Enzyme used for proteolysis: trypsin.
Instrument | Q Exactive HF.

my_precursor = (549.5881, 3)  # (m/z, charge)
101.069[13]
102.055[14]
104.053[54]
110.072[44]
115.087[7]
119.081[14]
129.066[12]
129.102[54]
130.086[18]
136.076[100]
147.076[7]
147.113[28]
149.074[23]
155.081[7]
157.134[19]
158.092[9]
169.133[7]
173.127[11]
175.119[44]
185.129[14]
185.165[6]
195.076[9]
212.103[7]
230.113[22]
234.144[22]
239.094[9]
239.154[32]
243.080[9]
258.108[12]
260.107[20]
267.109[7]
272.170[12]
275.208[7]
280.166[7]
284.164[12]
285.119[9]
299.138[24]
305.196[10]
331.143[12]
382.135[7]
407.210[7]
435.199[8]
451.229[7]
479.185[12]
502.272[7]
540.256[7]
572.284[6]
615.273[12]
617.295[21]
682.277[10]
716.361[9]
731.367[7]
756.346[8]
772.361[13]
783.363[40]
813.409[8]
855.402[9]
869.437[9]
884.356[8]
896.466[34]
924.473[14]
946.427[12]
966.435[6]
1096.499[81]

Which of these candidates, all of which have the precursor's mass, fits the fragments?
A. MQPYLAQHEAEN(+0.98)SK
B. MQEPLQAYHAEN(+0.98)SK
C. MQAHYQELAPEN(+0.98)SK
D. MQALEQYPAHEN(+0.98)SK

Result: D, MQALEQYPAHEN(+0.98)SK.

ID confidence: probable, 95%
Annotated peaks: 147.113 -> y1 +K | 234.144 -> y2 +S | 615.273 -> y5 +HEN(+0.98) | 783.363 -> y7 +PA | 946.427 -> y8 +Y | 260.107 -> b2 +MQ | 331.143 -> b3 +A | 129.102 -> y1-H2O | 130.086 -> y1-NH3 | 299.138 -> y5-H2O^2 | 243.080 -> b2-NH3 | 382.135 -> int. HEN(+0.98) | 435.199 -> int. PAHE | 102.055 -> immonium E | 104.053 -> immonium M | 110.072 -> immonium H | 136.076 -> immonium Y